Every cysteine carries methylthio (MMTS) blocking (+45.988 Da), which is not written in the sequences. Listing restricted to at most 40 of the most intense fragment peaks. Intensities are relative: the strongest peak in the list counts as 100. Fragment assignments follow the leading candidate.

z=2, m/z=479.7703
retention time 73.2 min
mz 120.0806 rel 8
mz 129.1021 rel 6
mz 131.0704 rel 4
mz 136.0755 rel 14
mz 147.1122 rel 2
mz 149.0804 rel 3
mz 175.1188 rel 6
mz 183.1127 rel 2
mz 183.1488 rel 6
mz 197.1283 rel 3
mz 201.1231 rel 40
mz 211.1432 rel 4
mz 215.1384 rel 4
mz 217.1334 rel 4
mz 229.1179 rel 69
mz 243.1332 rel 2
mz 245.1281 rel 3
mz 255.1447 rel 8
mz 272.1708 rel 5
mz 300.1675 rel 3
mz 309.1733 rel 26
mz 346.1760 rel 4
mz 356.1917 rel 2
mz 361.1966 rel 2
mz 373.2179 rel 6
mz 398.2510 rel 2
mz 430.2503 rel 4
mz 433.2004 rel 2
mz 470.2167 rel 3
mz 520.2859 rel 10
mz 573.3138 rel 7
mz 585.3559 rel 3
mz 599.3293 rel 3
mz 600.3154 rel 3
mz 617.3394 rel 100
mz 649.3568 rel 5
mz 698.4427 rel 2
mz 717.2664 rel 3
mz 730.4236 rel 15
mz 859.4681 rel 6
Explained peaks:
  120.0806 Imm-F
  175.1188 y1
  183.1488 int(IP-CO)
  201.1231 a2
  211.1432 int(IP)
  215.1384 int(EI-CO)
  217.1334 int(PF-CO)
  229.1179 b2
  243.1332 int(EI)
  245.1281 int(PF)
  255.1447 y2-NH3
  272.1708 y2
  300.1675 y5-H2O²⁺
  309.1733 y5²⁺
  346.1760 int(PFT)
  356.1917 y3-NH3
  373.2179 y3
  520.2859 y4
  599.3293 y5-H2O
  600.3154 y5-NH3
  617.3394 y5
  730.4236 y6
  859.4681 y7
Rank 1: VEIPFTPR
Assignment confidence: almost certain, 99%
Error: -2.4 ppm
Matched intensity: 84%
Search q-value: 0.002
Precursor neutral mass: 957.526 Da
Specificity: one end was not made by the enzyme

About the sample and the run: The specimen is from Marchantia polymorpha. Proteins were proteolysed with trypsin. Mass spectrometer Orbitrap Exploris 480, fragmentation HCD.